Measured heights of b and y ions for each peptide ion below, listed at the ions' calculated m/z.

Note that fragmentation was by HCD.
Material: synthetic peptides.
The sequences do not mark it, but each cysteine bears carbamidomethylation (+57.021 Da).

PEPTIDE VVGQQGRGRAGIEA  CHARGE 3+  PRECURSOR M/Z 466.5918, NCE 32
BEGIN PEAKS
199.144	4 "b2"
571.805	2 "y11++"
600.316	100 "y12++"
649.850	38 "y13++"
654.860	2 "b13++"
END PEAKS

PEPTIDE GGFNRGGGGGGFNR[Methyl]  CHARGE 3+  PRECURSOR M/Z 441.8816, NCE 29
BEGIN PEAKS
115.050	14 "b2"
189.135	5 "y1"
225.627	6 "y3++"
254.137	1 "y4++"
262.119	3 "b3"
282.648	3 "y5++"
303.178	19 "y2"
311.159	1 "y6++"
450.246	15 "y3"
474.742	12 "y10++"
507.267	18 "y4"
531.763	100 "y11++"
532.263	31 "b5"
564.289	16 "y5"
589.284	4 "b6"
605.297	62 "y12++"
621.310	7 "y6"
633.808	5 "y13++"
646.306	8 "b7"
678.332	7 "y7"
703.327	7 "b8"
735.353	1 "y8"
760.349	7 "b9"
792.375	6 "y9"
817.370	1 "b10"
874.391	3 "b11"
END PEAKS

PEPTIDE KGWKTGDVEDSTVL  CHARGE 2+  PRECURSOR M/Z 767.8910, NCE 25
BEGIN PEAKS
132.102	1 "y1"
186.124	2 "b2"
231.170	22 "y2"
332.218	2 "y3"
372.203	8 "b3"
419.250	3 "y4"
500.298	9 "b4"
501.256	3 "b9++"
558.770	15 "b10++"
601.346	3 "b5"
602.286	12 "b11++"
652.810	75 "b12++"
658.367	1 "b6"
663.320	1 "y6"
675.333	4 "y12++"
702.344	100 "b13++"
762.388	1 "y7"
773.394	8 "b7"
872.462	8 "b8"
1001.505	7 "b9"
1116.532	7 "b10"
1203.564	4 "b11"
1304.612	9 "b12"
1406.680	1 "y13"
END PEAKS

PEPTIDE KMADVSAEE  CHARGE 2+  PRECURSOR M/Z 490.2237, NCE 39
BEGIN PEAKS
148.060	100 "y1"
260.143	3 "b2"
277.103	5 "y2"
331.180	11 "b3"
446.207	18 "b4"
545.275	10 "b5"
632.307	8 "b6"
703.344	12 "b7"
832.387	2 "b8"
END PEAKS

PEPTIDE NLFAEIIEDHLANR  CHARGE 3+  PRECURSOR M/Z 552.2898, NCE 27
BEGIN PEAKS
175.119	2 "y1"
228.134	19 "b2"
289.162	3 "y2"
305.675	1 "y5++"
360.199	5 "y3"
363.188	2 "y6++"
375.203	10 "b3"
427.709	3 "y7++"
473.283	4 "y4"
484.251	10 "y8++"
540.793	15 "y9++"
605.315	20 "y10++"
610.342	8 "y5"
640.833	51 "y11++"
714.367	100 "y12++"
725.369	7 "y6"
770.910	2 "y13++"
854.411	15 "y7"
967.496	16 "y8"
1080.580	5 "y9"
1209.622	3 "y10"
END PEAKS

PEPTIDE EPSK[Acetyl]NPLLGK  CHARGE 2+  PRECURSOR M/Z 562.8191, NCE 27
BEGIN PEAKS
147.113	12 "y1"
204.134	100 "y2"
317.218	51 "y3"
406.255	7 "y7++"
430.302	5 "y4"
449.771	44 "y8++"
498.298	20 "y9++"
527.355	87 "y5"
598.283	3 "b5"
641.398	67 "y6"
811.504	7 "y7"
898.536	24 "y8"
921.504	3 "b8"
END PEAKS

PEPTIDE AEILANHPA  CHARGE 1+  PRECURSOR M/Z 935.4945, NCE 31
BEGIN PEAKS
187.108	29 "y2"
314.171	37 "b3"
324.167	43 "y3"
427.255	20 "b4"
438.210	17 "y4"
498.292	20 "b5"
509.247	17 "y5"
612.335	16 "b6"
749.394	100 "b7"
END PEAKS

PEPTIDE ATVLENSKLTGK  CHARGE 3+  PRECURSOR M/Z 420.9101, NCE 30
BEGIN PEAKS
147.113	9 "y1"
173.092	31 "b2"
204.134	14 "y2"
272.160	2 "b3"
305.182	16 "y3"
317.200	2 "y6++"
374.222	11 "y7++"
418.266	16 "y4"
438.743	25 "y8++"
495.285	100 "y9++"
544.819	29 "y10++"
595.343	5 "y11++"
633.393	17 "y6"
747.436	48 "y7"
843.457	2 "b8"
876.479	56 "y8"
989.563	19 "y9"
END PEAKS

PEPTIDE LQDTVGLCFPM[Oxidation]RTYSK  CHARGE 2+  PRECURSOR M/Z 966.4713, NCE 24
BEGIN PEAKS
147.113	9 "y1"
234.145	25 "y2"
242.150	28 "b2"
357.177	17 "b3"
397.208	16 "y3"
458.225	16 "b4"
498.256	5 "y4"
557.293	20 "b5"
614.314	11 "b6"
654.357	6 "y5"
688.328	17 "y11++"
727.398	19 "b7"
737.863	8 "y12++"
788.387	100 "y13++"
845.900	50 "y14++"
849.903	8 "b14++"
887.429	9 "b8"
893.419	16 "b15++"
898.445	53 "y7"
909.929	8 "y15++"
1034.498	9 "b9"
1045.514	30 "y8"
1205.544	47 "y9"
1318.628	12 "y10"
1375.650	77 "y11"
1434.687	6 "b12"
1474.718	14 "y12"
1575.766	6 "y13"
1690.793	17 "y14"
1698.798	12 "b14"
END PEAKS

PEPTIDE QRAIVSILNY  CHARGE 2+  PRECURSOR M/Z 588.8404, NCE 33
BEGIN PEAKS
182.081	22 "y1"
285.167	2 "b2"
296.124	25 "y2"
328.198	5 "b6++"
356.204	2 "b3"
384.740	4 "b7++"
409.208	4 "y3"
441.282	3 "b8++"
469.288	7 "b4"
568.357	21 "b5"
655.389	50 "b6"
768.473	100 "b7"
881.557	62 "b8"
995.600	14 "b9"
END PEAKS

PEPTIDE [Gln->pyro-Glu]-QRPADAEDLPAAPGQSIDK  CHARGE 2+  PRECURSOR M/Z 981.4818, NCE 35
BEGIN PEAKS
147.113	20 "y1"
262.140	45 "y2"
268.140	32 "b2"
375.224	13 "y3"
436.230	3 "b4"
462.256	31 "y4"
490.228	4 "b9++"
538.754	3 "b10++"
551.257	63 "b5"
574.273	2 "b11++"
590.314	4 "y5"
622.294	4 "b6"
647.336	10 "y6"
744.389	84 "y7"
751.337	8 "b7"
794.374	5 "b16++"
815.426	14 "y8"
866.364	100 "b8"
886.463	2 "y9"
979.448	34 "b9"
983.516	18 "y10"
1076.501	2 "b10"
1096.600	6 "y11"
1147.538	20 "b11"
1218.575	60 "b12"
1372.649	4 "b14"
1411.706	2 "y14"
1500.708	5 "b15"
1587.740	4 "b16"
1700.824	1 "b17"
1815.851	3 "b18"
END PEAKS